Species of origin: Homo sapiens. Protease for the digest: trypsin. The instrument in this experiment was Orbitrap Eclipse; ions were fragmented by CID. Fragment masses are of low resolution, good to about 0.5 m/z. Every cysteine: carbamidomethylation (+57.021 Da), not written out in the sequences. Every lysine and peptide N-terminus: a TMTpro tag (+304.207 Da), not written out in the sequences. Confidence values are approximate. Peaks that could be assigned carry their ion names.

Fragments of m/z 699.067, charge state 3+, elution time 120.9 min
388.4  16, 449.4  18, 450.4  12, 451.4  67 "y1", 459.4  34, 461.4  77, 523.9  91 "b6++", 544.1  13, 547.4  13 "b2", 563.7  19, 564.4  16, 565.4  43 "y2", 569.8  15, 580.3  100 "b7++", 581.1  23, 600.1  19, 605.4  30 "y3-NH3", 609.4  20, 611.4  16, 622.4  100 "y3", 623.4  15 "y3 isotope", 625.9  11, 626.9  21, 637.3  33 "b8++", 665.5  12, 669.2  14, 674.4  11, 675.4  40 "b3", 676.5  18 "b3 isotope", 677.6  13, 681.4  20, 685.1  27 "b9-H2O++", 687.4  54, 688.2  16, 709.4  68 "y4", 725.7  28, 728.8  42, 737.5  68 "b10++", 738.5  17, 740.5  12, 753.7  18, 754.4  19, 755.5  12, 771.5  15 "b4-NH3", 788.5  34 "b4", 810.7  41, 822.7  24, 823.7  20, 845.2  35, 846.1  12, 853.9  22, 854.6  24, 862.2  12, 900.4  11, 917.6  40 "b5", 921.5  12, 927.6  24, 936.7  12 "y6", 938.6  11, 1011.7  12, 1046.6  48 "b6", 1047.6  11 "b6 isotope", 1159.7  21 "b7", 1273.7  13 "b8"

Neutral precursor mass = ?
By the relation M = (m/z − 1.00728) × 3, M is 2094.179 Da.

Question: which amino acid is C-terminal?
Lysine [K].

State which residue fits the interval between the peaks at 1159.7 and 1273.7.
A gap of 114.0 fits asparagine (N), residue mass 114.0.

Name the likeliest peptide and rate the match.
LEQLEELNLSGNK (confident)

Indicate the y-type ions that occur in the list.
y1, y2, y3, y4 and y6.

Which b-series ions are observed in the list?
b2, b3, b4, b5, b6, b7, b8 and b10.

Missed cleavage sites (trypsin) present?
Count: 0.

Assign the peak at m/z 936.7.
You are looking at y6 at m/z 936.7, which corresponds to the last 6 residues (NLSGNK), charge 1+.